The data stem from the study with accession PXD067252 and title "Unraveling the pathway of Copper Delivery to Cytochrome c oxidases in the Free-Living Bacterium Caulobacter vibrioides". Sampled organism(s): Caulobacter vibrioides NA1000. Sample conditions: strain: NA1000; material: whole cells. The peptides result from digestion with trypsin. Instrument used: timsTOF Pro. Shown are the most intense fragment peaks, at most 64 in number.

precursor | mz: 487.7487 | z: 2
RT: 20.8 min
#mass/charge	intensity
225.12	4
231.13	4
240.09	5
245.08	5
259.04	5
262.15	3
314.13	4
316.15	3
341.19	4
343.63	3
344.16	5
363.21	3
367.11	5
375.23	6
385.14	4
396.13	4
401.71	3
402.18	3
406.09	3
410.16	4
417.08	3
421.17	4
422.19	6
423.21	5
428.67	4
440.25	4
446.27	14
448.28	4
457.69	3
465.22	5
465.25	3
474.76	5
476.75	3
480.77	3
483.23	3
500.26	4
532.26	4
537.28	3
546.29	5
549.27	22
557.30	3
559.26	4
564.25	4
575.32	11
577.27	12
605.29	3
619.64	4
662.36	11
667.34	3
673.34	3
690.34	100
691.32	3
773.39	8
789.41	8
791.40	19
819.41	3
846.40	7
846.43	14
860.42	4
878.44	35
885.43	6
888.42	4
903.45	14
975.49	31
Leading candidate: AGGVDEALSR
Match confidence: very high, 99%
Next best: none
Modifications: none | Precursor error: -0.0 ppm | Intensity explained: 36% | Stretches of unproven order: S9-R10
Explained peaks:
262.15: y2
375.23: y3
446.27: y4
575.32: y5
690.34: y6
789.41: y7
846.43: y8
903.45: y9
557.30: y5-18
885.43: y9-18